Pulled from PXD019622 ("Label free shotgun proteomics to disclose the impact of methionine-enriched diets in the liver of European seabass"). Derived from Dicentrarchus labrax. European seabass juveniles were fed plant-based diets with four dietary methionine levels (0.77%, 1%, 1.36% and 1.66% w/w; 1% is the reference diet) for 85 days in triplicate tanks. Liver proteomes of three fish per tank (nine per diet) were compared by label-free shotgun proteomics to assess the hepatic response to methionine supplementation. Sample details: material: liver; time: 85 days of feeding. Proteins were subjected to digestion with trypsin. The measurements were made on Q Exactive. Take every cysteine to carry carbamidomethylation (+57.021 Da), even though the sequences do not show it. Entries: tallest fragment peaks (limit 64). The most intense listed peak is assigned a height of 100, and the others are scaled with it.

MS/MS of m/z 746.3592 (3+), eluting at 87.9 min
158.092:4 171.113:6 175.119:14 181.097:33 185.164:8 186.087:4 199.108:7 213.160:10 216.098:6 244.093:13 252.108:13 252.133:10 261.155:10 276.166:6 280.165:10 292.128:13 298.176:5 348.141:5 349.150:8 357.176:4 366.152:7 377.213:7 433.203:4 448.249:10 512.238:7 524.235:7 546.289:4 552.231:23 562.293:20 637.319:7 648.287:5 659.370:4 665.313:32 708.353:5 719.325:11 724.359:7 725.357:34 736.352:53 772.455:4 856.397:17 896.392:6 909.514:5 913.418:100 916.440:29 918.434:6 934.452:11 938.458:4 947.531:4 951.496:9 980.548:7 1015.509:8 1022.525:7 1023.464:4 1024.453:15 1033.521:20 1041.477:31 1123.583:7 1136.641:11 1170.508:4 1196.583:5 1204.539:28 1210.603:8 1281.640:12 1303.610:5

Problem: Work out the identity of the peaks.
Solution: y1-NH3 (158.092), internal PT-CO (171.113), y1 (175.119), internal PT-H2O (181.097), internal QG (186.087), internal PT (199.108), b2 (252.108), y2 (276.166), internal PTV-H2O (280.165), internal YQ (292.128), internal PTV (298.176), b3-H2O (348.141), internal YQG (349.150), b3 (366.152), y3 (377.213), y4 (448.249), y9-H2O^2 (512.238), a4 (524.235), b4 (552.231), y5 (562.293), a5 (637.319), b5-NH3 (648.287), b5 (665.313), a6 (708.353), b6-NH3 (719.325), y6 (725.357), b6 (736.352), y7 (856.397), y8-NH3 (896.392), y8 (913.418), b8-H2O (916.440), b8 (934.452), b9-H2O (1015.509), y9-H2O (1023.464), y9-NH3 (1024.453), b9 (1033.521), y9 (1041.477), b10 (1196.583), y10 (1204.539), y11 (1303.610)

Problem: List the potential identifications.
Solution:
1) HNNWIAPTVYQGMYNATTR (0.99)

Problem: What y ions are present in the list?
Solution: y1, y2, y3, y4, y5, y6, y7, y8, y9, y10 and y11.

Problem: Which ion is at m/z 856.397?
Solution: Ion: y7. m/z: 856.397. Corresponds to the last 7 residues (MYNATTR), charge 1+.

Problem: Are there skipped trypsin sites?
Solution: No.

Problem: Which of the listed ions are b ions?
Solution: b2, b3, b4, b5, b6, b8, b9 and b10.